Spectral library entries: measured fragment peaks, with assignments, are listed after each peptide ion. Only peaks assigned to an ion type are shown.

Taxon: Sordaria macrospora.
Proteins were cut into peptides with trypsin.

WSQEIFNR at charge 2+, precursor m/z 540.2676
84.045 5 imm. E-H2O
86.097 12 imm. L/I
101.071 15 imm. Q
120.081 5 imm. F
159.091 100 imm. W
175.119 14 y1+
216.097 4 int SQ
246.124 8 a2+
258.108 3 int QE
262.118 2 int FN
272.134 5 y2-NH3+
274.119 13 b2+
289.161 14 y2+
345.138 5 int SQE
384.165 5 b3-H2O+
385.151 10 b3-NH3+
394.704 6 y6-H2O++
402.174 3 b3+
419.201 6 y3-NH3+
436.230 45 y3+
514.190 10 b4-NH3+
531.218 2 b4+
549.313 38 y4+
660.346 6 y5-H2O+
678.353 44 y5+
788.400 4 y6-H2O+
789.386 12 y6-NH3+
806.415 42 y6+
875.433 5 y7-H2O+
876.416 3 y7-NH3+
893.450 55 y7+
Conf.: 0.99

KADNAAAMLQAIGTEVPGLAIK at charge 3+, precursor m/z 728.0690
155.082 3 int PG
231.097 4 int TE
242.149 16 int LQ
260.197 4 y2+
268.166 12 int PGL
313.186 7 int LQA
331.233 7 y3+
339.202 23 int PGLA
373.187 4 int MLQ
387.187 4 b8++
429.214 6 b4+
443.725 4 b9++
444.227 9 int AMLQ
452.285 13 int PGLAI
571.285 10 b6+
598.392 100 y6+
642.318 37 b7+
697.464 34 y7+
756.335 4 b8-NH3+
773.361 93 b8+
826.503 4 y8+
886.445 34 b9+
927.547 21 y9+
966.558 25 y10-H2O+
984.570 82 y10+
1014.494 18 b10+
1079.634 14 y11-H2O+
1085.538 55 b11+
1097.648 20 y11+
1168.686 5 y12+
Conf.: 0.99